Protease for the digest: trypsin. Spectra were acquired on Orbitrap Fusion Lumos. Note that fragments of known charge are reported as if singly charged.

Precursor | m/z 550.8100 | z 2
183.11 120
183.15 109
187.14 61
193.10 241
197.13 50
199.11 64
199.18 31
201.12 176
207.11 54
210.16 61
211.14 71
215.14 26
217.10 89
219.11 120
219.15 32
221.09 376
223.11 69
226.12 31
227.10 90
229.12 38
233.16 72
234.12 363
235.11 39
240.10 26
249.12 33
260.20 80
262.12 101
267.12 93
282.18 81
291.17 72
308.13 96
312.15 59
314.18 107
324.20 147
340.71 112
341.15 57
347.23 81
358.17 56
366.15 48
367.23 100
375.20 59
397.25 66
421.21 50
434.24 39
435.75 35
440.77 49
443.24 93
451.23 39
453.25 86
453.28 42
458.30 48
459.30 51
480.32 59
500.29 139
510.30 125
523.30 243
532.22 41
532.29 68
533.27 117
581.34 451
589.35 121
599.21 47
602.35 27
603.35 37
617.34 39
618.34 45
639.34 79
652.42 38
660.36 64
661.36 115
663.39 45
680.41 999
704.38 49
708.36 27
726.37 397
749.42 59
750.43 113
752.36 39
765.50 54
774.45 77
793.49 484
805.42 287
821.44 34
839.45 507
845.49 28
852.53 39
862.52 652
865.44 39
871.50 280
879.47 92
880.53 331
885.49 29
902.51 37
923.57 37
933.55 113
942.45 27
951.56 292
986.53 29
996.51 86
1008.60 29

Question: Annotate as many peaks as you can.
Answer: 221.09 = y2 +AM | 308.13 = y3 +S | 421.21 = y4 +L | 314.18 = b3 +KGQ | 510.30 = b5 +PV | 581.34 = b6 +A | 291.17 = b6++ | 680.41 = b7 +V | 340.71 = b7++ | 793.49 = b8 +L | 397.25 = b8++ | 880.53 = b9 +S | 440.77 = b9++ | 951.56 = b10 +A | 663.39 = b7-NH3 | 862.52 = b9-H2O | 933.55 = b10-H2O | 652.42 = a7 | 765.50 = a8 | 852.53 = a9 | 923.57 = a10 | 367.23 = internal PVAV | 480.32 = internal PVAVL

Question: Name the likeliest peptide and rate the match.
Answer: KGQPVAVLSAM (prob. 99%)

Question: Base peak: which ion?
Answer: For m/z 680.41, the assignment is b7: the first 7 residues (KGQPVAV), charge 1+.